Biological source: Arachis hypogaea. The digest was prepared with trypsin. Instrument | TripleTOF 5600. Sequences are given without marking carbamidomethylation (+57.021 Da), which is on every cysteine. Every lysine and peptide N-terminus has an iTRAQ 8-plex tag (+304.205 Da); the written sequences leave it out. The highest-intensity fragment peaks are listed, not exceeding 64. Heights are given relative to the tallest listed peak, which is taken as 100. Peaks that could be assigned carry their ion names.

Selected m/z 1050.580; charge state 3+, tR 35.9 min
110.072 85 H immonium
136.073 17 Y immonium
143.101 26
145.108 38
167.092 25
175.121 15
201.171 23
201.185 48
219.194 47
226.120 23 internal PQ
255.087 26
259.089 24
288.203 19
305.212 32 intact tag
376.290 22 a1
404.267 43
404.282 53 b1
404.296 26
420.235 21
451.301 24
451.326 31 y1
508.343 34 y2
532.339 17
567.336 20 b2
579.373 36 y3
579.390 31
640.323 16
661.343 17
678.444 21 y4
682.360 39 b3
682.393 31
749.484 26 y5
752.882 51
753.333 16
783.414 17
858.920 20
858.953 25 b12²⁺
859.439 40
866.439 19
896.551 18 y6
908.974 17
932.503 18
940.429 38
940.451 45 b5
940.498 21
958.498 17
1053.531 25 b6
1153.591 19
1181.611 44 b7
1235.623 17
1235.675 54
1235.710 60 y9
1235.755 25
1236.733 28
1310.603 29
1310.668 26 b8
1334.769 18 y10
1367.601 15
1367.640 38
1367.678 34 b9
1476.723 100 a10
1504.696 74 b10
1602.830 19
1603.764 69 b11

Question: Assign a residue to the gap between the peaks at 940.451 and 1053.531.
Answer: The distance between the peaks is 113.080, which fits the residue mass of leucine or isoleucine (L/I), 113.084.

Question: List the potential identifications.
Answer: VYDEELQEGHVLVVPQNFAVAGK (confidence 0.99)

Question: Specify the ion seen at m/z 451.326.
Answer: Peak at m/z 451.326, assigned y1: the last residue (K), charge 1+.

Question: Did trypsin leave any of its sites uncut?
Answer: Count: 0.

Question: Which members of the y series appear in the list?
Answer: y1, y2, y3, y4, y5, y6, y9 and y10.

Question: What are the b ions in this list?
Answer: b1, b2, b3, b5, b6, b7, b8, b9, b10, b11 and b12.